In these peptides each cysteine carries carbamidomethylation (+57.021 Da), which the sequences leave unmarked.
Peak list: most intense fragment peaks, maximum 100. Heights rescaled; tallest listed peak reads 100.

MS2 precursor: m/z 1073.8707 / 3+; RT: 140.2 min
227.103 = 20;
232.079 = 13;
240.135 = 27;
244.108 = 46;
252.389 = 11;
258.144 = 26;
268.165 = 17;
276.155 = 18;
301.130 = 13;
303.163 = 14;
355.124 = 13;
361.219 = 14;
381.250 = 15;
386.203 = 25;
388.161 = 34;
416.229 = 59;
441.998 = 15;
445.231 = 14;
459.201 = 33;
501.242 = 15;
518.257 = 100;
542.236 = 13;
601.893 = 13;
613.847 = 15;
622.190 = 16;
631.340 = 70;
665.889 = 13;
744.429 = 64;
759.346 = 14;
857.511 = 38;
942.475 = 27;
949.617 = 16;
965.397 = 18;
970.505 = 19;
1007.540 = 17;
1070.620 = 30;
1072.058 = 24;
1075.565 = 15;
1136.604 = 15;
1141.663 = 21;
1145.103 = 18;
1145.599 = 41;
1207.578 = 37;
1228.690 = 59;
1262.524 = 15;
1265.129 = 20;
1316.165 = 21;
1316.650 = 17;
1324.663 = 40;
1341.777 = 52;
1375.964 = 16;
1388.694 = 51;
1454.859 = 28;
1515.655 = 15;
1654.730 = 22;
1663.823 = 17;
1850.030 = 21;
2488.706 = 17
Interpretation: ISGWGATEEFEYGSNHLLSANVLLINQEK
How sure: very strong, 99%
Formula: C144H219N37O47; Calculated mass: 3218.5884 Da; Mass error: +0.6 ppm; Matched intensity: 58%; Bond coverage: 16 of 28; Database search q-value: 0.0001; Measured neutral mass: 3218.590 Da; Order not fixed by the main ion series: I1-G3, T7-E9, F10-Y12, G13-H16, N21-V22, N26-Q27, E28-K29
Fragment matches: y2 276.16, y4 518.26, y5 631.34, y6 744.43, y7 857.51, y9 1070.62, y10 1141.66, y11 1228.69, y12 1341.78, y13 1454.86, y17 1850.03, y20^2 1145.10, y23^2 1324.66, y25^2 1388.69, b3 258.14, b5 501.24, y3-H2O 386.20, y22-H2O^2 1265.13, y23-NH3^2 1316.17, b3-H2O 240.14, internal GW 244.11, internal GWG 301.13, internal SGWG 388.16, y20^2+i 1145.60

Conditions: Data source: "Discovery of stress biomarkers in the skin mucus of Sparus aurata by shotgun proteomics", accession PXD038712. The specimen is from Sparus aurata. Conditions of this sample: material: skin mucus; treatment: hypoxia. Proteolytic enzyme: trypsin. Data acquired on Q Exactive.